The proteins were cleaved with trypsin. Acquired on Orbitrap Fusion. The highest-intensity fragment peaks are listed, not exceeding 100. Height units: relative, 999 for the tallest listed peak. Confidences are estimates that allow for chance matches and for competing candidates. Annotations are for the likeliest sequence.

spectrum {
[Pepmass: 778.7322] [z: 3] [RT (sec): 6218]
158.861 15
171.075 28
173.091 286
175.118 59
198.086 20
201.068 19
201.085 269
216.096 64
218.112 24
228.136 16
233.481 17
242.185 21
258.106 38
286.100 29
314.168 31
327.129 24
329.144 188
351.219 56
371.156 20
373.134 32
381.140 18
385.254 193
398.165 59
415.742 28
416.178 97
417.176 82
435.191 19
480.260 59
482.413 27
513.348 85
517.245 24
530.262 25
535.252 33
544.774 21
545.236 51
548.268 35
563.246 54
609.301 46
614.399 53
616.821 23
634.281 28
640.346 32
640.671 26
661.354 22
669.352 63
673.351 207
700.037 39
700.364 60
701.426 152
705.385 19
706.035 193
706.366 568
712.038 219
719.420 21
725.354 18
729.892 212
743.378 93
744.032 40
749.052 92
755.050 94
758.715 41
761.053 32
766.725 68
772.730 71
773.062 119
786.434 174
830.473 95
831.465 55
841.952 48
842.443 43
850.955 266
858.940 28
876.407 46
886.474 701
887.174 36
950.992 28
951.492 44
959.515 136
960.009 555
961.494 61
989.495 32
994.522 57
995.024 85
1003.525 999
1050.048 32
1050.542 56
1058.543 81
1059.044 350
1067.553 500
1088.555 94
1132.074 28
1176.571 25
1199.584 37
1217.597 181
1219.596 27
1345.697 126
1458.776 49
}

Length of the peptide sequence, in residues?
Number of residues: 20.

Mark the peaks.
y1 = 175.118, y3 = 385.254, y4 = 513.348, y5 = 614.399, y6 = 701.426, y6^2 = 351.219, y7 = 830.473, y7^2 = 415.742, y8 = 959.515, y8^2 = 480.260, y9 = 1088.555, y10 = 1217.597, y10^2 = 609.301, y11 = 1345.697, y11^2 = 673.351, y12 = 1458.776, y12^2 = 729.892, y13^2 = 786.434, y14^2 = 850.955, y15^2 = 886.474, y16^2 = 960.009, y17^2 = 1003.525, y17^3 = 669.352, y18^2 = 1067.553, y18^3 = 712.038, y19^2 = 1132.074, y19^3 = 755.050, b2 = 201.085, b3 = 329.144, b4 = 416.178, b5 = 563.246, b6 = 634.281, b8 = 876.407, b9 = 989.495, y10-H2O = 1199.584, y14-H2O^2 = 841.952, y14-NH3^2 = 842.443, y16-H2O^2 = 950.992, y16-NH3^2 = 951.492, y17-H2O^2 = 994.522, y18-H2O^2 = 1058.543, y18-NH3^2 = 1059.044, b4-H2O = 398.165, b5-H2O = 545.236, a2 = 173.091, a5 = 535.252, a9 = 961.494, p-H2O^3 = 772.730, p-NH3^3 = 773.062, QS-H2O internal = 198.086, QS internal = 216.096, LK internal = 242.185, EQ internal = 258.106, AEL internal = 314.168, y17-H2O^2 iso1 = 995.024

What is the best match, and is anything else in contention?
- AEQSFAELLKEEEESTKPIR [99%]